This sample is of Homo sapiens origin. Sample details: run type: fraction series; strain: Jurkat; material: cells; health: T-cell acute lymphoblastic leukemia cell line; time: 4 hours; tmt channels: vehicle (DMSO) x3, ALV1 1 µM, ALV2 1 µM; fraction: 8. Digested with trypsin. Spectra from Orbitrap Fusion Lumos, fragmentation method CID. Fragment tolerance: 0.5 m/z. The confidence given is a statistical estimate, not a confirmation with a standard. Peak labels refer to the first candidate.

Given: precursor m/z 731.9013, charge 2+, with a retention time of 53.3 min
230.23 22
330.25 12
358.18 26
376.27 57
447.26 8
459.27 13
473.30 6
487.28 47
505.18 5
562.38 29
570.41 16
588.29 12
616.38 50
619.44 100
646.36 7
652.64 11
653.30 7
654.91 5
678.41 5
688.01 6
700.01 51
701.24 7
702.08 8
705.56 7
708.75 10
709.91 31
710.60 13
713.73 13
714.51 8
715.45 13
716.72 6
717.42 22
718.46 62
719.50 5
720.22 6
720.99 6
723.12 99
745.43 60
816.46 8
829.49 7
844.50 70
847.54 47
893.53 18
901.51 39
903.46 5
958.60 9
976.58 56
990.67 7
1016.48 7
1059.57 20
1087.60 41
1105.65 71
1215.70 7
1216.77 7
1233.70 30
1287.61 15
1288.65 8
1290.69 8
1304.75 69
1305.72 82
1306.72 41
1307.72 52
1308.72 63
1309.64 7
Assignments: 376.27: y1, 562.38: y2, 619.44: y3, 718.46: y4, 847.54: y5, 976.58: y6, 1105.65: y7, 358.18: b1, 487.28: b2, 616.38: b3, 745.43: b4, 844.50: b5, 901.51: b6, 1087.60: b7, 829.49: y5-18, 958.60: y6-18, 330.25: a1, 459.27: a2, 588.29: a3, 717.42: a4, 816.46: a5, 1059.57: a7, 723.12: prec-18(2+), 719.50: y4 M+1
Candidate: [TMT6plex]-QEEEVGWK[TMT6plex]
How sure: secure
Mods: a TMT 6/10/11-plex tag on the N-terminus and a TMT 6/10/11-plex tag on K8
Calculated mass: 1461.7869 Da
Error: +0.8 ppm
Matched intensity: 58%
Protein's organism: Homo sapiens
Precursor neutral mass: 1461.788 Da
Residues whose order the peaks leave open: none